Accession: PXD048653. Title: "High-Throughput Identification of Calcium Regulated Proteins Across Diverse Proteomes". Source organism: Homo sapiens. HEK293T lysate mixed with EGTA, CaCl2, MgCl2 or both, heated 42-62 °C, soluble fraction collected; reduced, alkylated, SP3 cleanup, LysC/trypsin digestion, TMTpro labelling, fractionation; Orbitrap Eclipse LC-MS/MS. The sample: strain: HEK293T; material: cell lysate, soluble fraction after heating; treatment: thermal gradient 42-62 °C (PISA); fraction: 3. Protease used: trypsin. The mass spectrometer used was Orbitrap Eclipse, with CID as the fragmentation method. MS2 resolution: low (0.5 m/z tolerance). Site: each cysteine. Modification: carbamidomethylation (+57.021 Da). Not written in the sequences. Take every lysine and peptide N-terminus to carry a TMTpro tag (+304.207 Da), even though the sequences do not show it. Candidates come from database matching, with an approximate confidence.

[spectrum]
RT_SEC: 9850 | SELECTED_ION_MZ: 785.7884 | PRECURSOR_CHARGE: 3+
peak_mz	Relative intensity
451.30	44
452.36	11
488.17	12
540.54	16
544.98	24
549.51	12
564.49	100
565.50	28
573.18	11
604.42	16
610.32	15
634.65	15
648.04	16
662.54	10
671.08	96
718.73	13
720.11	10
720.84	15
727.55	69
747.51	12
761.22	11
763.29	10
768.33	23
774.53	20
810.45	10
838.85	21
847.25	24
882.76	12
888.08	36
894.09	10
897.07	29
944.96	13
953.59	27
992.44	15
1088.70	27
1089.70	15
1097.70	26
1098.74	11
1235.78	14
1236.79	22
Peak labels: 451.30 y1+ +K, 564.49 y2+ +L, 634.65 y9++, 604.42 b3+ +SVI, 1088.70 b8+, 544.98 b8++, 1235.78 b9+ +F, 761.22 b12++ +GNN, 847.25 b14++ +DG, 452.36 y1+ M+1, 565.50 y2+ M+1, 1089.70 b8+ M+1
Likeliest peptide: SVIGSLNIFGNNDGVLK
Probability correct: 90%
Modifications: only the fixed ones | Formula: C93[13C]14H177N23[15N]4O31 | Calculated mass: 2354.3455 Da | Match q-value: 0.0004 | Protein match: Partitioning defective 3 homolog B (PARD3B, Q8TEW8) | Residues: 299-315 | Taxon: Homo sapiens | Stretches of unproven order: S1-I3, G4-I8, G10-N12, D13-G14